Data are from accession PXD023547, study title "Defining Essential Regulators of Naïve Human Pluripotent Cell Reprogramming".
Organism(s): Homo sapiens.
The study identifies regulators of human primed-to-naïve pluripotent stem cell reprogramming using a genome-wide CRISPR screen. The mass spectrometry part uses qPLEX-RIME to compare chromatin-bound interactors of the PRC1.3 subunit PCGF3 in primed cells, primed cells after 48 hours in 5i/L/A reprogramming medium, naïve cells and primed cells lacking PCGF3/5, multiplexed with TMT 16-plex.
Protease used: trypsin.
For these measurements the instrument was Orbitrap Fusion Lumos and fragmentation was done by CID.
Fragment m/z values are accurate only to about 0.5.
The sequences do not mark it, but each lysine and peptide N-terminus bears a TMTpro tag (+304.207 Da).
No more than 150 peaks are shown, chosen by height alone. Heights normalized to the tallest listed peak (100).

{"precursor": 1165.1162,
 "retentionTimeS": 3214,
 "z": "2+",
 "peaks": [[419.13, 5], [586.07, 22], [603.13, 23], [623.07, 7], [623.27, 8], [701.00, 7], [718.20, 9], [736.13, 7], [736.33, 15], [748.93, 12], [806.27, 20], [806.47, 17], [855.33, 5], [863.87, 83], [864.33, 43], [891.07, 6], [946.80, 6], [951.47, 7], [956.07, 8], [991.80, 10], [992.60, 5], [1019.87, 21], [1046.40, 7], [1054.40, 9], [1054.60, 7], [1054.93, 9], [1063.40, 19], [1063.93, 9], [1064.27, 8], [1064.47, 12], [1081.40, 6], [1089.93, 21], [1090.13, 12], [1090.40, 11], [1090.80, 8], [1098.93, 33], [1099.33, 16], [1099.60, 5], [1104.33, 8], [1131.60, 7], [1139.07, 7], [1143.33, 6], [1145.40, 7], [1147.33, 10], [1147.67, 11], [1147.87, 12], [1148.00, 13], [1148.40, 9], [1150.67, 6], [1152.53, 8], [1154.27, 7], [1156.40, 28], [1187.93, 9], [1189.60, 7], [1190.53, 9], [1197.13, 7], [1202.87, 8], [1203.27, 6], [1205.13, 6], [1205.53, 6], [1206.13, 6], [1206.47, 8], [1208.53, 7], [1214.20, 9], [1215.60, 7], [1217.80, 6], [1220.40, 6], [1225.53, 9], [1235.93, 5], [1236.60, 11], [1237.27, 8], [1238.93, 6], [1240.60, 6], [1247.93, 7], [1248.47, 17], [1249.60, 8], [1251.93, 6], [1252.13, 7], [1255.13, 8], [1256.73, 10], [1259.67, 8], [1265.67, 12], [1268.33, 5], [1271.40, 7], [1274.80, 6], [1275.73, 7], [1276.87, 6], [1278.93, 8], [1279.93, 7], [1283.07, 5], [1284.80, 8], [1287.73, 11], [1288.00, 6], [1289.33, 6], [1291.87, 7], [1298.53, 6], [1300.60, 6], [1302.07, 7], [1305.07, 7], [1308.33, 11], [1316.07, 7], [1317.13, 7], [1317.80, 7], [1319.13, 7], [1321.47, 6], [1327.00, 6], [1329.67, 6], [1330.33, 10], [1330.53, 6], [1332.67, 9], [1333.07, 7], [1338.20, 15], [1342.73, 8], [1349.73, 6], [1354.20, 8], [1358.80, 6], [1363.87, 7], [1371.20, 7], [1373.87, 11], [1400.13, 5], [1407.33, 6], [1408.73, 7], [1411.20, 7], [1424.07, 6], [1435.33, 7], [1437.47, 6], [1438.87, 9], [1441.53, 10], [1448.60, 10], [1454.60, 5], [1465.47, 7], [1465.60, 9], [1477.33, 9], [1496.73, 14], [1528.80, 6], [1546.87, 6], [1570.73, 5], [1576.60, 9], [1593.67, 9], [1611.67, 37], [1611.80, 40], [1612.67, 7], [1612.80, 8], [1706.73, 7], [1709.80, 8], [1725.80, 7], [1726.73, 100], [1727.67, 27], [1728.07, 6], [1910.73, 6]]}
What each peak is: y_6 = 603.13, y_7 = 718.20, y_11 = 1465.60, y_12 = 1593.67, y_13 = 1706.73, b_3 = 623.27, b_4 = 736.33, b_5 = 864.33, b_6 = 951.47, b_7 = 1064.47, b_8 = 1496.73, b_8^2+ = 748.93, b_9 = 1611.80, b_9^2+ = 806.47, b_10 = 1726.73, b_10^2+ = 863.87, b_14^2+ = 1063.40, b_15^2+ = 1098.93, y_6-NH3 = 586.07, y_9-NH3 = 1248.47, y_11-NH3 = 1448.60, y_12-NH3 = 1576.60, b_7-H2O = 1046.40, b_10-NH3 = 1709.80, y_15^2+ or b_12^2+ = 956.07, y_9-NH3 13C = 1249.60, b_9 13C = 1612.67, b_10 13C = 1727.67
Likeliest peptide: NGFIQSLKDDPSQSAN
Estimated confidence: 99%
PTMs: only the fixed ones
Calculated monoisotopic mass: 2328.2207 Da
Share of listed intensity explained: 37%
Bonds covered: 10 of 15
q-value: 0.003
Species: Staphylococcus aureus
Neutral mass: 2328.218 Da
Termini: one end was not made by the enzyme